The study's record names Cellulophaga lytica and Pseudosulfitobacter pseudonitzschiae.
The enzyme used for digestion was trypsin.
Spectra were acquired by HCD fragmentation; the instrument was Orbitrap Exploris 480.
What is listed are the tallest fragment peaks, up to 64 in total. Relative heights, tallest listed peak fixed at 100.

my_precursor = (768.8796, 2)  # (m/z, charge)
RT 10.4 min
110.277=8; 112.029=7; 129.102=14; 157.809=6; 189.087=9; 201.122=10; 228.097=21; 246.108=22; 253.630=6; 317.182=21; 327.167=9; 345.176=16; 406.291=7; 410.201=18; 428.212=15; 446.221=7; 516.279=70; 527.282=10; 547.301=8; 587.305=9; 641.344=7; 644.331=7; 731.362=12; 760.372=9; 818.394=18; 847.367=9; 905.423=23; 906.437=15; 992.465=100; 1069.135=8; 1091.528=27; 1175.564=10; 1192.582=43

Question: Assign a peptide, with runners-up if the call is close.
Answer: TSGVTVSSSSGAPGSGAK - firm

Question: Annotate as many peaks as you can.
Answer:
- y12+, 992.465
- y6+, 516.279
- y14+, 1192.582
- y13+, 1091.528
- y11+, 905.423
- b3+, 246.108
- a4+, 317.182
- b3-H2O+, 228.097
- y10+, 818.394
- b4+, 345.176
- b5-H2O+, 428.212
- y1-H2O+, 129.102
- y9+, 731.362
- y2-NH3+, 201.122
- b6-H2O+, 527.282
- b14+, 1175.564
- b4-H2O+, 327.167
- precursor-NH3++, 760.372
- y7+, 587.305
- b2+, 189.087
- b5+, 446.221
- y8+, 644.331